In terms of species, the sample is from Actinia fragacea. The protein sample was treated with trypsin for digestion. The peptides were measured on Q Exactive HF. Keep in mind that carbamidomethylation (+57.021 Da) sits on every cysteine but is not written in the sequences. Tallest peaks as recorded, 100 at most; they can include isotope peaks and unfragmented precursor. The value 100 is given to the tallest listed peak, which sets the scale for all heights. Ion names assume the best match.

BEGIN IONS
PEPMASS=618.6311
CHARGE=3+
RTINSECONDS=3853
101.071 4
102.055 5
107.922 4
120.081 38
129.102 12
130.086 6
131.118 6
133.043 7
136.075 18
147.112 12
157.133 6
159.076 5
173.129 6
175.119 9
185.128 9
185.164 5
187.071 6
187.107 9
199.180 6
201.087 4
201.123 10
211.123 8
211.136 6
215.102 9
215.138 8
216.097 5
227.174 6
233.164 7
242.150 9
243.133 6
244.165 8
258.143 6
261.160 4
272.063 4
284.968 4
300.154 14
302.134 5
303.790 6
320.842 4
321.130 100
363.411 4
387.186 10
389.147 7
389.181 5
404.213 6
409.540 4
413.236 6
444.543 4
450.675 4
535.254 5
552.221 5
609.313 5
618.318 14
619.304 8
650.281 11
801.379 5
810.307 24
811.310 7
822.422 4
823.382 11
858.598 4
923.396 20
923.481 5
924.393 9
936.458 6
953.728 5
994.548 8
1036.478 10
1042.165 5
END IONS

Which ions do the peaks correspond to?
147.11,y1
404.21,y3
535.25,y4
650.28,y5
810.31,y6
923.40,y7
1036.48,y8
185.13,b2
129.10,y1-H2O
130.09,y1-NH3
258.14,y2-H2O
387.19,y3-NH3
801.38,b8-NH3
157.13,a2
389.15,internal-LCD
101.07,imm. Q
102.06,imm. E
120.08,imm. F
133.04,imm. C(cam)
811.31,y6 M+1
924.39,y7 M+1

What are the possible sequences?
LAAENTAFLLCDMQEK [0.99]

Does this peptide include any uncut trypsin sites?
No.